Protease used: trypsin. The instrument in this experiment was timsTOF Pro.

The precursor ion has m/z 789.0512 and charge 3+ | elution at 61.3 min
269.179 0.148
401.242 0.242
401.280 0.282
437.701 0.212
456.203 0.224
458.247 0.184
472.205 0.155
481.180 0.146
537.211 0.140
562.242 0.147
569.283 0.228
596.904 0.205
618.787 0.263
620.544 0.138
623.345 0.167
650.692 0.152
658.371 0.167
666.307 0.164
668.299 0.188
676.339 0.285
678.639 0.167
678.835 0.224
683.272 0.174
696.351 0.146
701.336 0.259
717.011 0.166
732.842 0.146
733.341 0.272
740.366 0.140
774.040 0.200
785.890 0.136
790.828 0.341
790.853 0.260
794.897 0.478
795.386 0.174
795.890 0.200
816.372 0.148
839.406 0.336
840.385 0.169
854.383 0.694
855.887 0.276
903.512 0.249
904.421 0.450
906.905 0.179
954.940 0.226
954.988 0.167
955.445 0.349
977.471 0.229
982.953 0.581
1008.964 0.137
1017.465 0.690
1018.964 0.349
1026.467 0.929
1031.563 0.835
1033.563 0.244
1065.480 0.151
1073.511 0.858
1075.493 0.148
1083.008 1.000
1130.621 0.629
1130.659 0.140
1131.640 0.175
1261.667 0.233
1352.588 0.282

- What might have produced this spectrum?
  SILSGTVENIDYPHYC[+57.0215]DLLR
Conf.: secure

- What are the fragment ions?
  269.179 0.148 [?]
401.242 0.242 [b4]
401.280 0.282 [y3]
437.701 0.212 [?]
456.203 0.224 [?]
458.247 0.184 [?]
472.205 0.155 [?]
481.180 0.146 [?]
537.211 0.140 [?]
562.242 0.147 [?]
569.283 0.228 [?]
596.904 0.205 [?]
618.787 0.263 [y9 2+]
620.544 0.138 [?]
623.345 0.167 [?]
650.692 0.152 [?]
658.371 0.167 [b7]
666.307 0.164 [?]
668.299 0.188 [?]
676.339 0.285 [y5]
678.639 0.167 [?]
678.835 0.224 [?]
683.272 0.174 [?]
696.351 0.146 [?]
701.336 0.259 [?]
717.011 0.166 [?]
732.842 0.146 [y11 2+]
733.341 0.272 [?]
740.366 0.140 [?]
774.040 0.200 [?]
785.890 0.136 [?]
790.828 0.341 [?]
790.853 0.260 [?]
794.897 0.478 [?]
795.386 0.174 [?]
795.890 0.200 [?]
816.372 0.148 [?]
839.406 0.336 [y6]
840.385 0.169 [?]
854.383 0.694 [y13 2+]
855.887 0.276 [?]
903.512 0.249 [?]
904.421 0.450 [?]
906.905 0.179 [?]
954.940 0.226 [?]
954.988 0.167 [?]
955.445 0.349 [?]
977.471 0.229 [?]
982.953 0.581 [y16 2+]
1008.964 0.137 [?]
1017.465 0.690 [y17-H2O 2+]
1018.964 0.349 [?]
1026.467 0.929 [y17 2+]
1031.563 0.835 [?]
1033.563 0.244 [?]
1065.480 0.151 [?]
1073.511 0.858 [y8]
1075.493 0.148 [?]
1083.008 1.000 [y18 2+]
1130.621 0.629 [?]
1130.659 0.140 [?]
1131.640 0.175 [?]
1261.667 0.233 [?]
1352.588 0.282 [?]

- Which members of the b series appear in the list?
  b4 and b7.